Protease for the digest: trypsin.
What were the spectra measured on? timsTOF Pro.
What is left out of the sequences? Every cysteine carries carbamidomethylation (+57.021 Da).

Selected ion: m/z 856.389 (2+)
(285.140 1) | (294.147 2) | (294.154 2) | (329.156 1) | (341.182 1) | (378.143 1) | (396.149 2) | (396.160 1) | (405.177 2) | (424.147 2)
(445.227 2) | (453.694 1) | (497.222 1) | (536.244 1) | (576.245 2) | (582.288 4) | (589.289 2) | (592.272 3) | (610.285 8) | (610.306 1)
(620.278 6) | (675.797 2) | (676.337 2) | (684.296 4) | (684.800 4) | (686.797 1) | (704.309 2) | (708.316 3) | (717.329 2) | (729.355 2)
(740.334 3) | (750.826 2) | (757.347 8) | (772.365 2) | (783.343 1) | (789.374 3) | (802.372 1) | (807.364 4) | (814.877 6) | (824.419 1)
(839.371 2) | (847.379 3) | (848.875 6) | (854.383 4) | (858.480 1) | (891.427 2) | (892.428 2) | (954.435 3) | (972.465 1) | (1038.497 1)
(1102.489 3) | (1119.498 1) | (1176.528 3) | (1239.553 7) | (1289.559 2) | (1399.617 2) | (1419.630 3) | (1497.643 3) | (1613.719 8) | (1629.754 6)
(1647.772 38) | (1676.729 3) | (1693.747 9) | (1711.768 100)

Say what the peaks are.
y2 +M[Oxidation]K: 294.147
y4 +NQ: 536.244
y6 +FG: 740.334
y7 +N: 854.383
y9 +FT: 1102.489
y10 +H: 1239.553
y10++: 620.278
y11++ +E: 684.800
y12 +E: 1497.643
b5: 610.285
b6 +F: 757.347
b9 +TNF: 1119.498
b10 +G: 1176.528
b13++ +NQM[Oxidation]: 783.343
y3-NH3: 405.177
y5-NH3: 576.245
y6-CH4SO: 676.337
y8-CH4SO: 891.427
y9-CH4SO: 1038.497
y11-H2O++: 675.797
b5-H2O: 592.272
b8-H2O: 954.435
a5: 582.288
a6: 729.355
p-H2O++: 847.379
p: 1711.768
int(EEH): 396.149
y8-CH4SO iso1: 892.428

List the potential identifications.
- TIEEHFTNFGNQM[Oxidation]K	99%

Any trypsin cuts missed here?
Missed cleavages: none.

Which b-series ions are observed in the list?
b5, b6, b9, b10 and b13.

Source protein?
Apolipoprotein C-I (apoc1, A0A1S3N6L4, Salmo salar), residues 26 to 39.

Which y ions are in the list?
y2, y4, y6, y7, y9, y10, y11 and y12.